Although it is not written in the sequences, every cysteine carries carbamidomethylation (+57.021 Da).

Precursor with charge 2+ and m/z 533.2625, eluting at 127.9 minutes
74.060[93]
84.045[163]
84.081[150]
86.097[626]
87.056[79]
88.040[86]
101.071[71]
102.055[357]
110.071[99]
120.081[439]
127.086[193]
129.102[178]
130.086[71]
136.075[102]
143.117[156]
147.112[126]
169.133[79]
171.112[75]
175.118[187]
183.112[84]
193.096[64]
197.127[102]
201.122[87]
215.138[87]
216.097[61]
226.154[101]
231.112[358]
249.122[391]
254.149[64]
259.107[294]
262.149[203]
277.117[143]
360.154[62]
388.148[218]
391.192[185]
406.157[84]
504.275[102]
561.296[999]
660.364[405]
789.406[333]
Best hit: EFER[Deamidated]EINK
Estimated probability: 0.55
Competing matches: EFEREIN[Deamidated]K (0.30)
These differ only in where the modification sits.
Observed mass: 1064.510 Da
Assigned peaks under the best match: y1 = 147.112, y5 = 660.364, y6 = 789.406, b2 = 277.117, b3 = 406.157, y1-H2O = 129.102, y1-NH3 = 130.086, b2-H2O = 259.107, b3-H2O = 388.148, a1 = 102.055, a2 = 249.122, Imm-E-H2O = 84.045, Imm-K-NH3 = 84.081, Imm-L/I = 86.097, Imm-N = 87.056, Imm-F = 120.081

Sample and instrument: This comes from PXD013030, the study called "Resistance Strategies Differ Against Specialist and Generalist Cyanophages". The sample: organism: Synechococcus; treatment: cyanophage infection. Digest: trypsin. Acquisition: HCD on Q Exactive.